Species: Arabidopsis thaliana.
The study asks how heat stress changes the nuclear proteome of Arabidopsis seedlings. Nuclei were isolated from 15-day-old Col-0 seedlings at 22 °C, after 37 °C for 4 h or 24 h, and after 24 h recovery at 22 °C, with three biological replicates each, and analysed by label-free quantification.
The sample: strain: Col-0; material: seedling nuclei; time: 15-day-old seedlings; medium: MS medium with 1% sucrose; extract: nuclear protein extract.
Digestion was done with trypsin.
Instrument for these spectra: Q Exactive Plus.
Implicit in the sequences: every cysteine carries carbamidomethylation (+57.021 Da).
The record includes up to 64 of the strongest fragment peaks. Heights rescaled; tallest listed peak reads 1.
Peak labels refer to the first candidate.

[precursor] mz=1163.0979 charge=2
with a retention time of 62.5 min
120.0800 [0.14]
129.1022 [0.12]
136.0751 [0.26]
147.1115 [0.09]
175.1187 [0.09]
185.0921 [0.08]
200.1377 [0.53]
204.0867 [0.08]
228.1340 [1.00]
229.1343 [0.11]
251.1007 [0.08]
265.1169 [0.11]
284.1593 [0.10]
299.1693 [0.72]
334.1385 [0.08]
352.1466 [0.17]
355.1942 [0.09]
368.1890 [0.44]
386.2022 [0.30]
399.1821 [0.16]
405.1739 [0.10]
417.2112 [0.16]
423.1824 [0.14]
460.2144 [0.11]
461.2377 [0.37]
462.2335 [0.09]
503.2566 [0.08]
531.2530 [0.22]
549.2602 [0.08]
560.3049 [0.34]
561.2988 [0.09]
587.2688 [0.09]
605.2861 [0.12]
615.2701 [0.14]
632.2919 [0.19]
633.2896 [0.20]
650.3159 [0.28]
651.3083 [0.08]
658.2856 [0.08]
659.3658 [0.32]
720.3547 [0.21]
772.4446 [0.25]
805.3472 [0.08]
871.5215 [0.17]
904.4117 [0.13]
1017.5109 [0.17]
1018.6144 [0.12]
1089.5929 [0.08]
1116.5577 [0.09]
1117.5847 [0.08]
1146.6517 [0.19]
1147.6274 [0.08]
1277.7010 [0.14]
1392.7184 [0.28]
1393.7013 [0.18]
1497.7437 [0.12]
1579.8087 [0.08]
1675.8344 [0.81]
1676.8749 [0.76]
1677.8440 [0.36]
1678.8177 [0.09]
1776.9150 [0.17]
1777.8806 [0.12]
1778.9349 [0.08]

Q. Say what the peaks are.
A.
ion	m/z
y1 +K	147.11
y4 +NAE	461.24
y5 +V	560.30
y6 +V	659.37
y7 +I	772.44
y8 +V	871.52
y11 +GAF	1146.65
y12 +M	1277.70
y13 +D	1392.72
y17	1776.92
b2 +NL	228.13
b3 +A	299.17
b4 +S	386.20
b5 +Y	549.26
b6 +T	650.32
y1-H2O	129.10
b4-H2O	368.19
b5-H2O	531.25
b6-H2O	632.29
b6-NH3	633.29
a2	200.14
internal PS	185.09
internal SY	251.10
internal YT	265.12
internal PSV	284.16
internal SYT-H2O	334.14
internal SYT	352.15
F immonium	120.08
Y immonium	136.08

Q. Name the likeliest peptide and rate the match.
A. NLASYTPSVDMGAFVIVVNAEK (almost certain, 99%)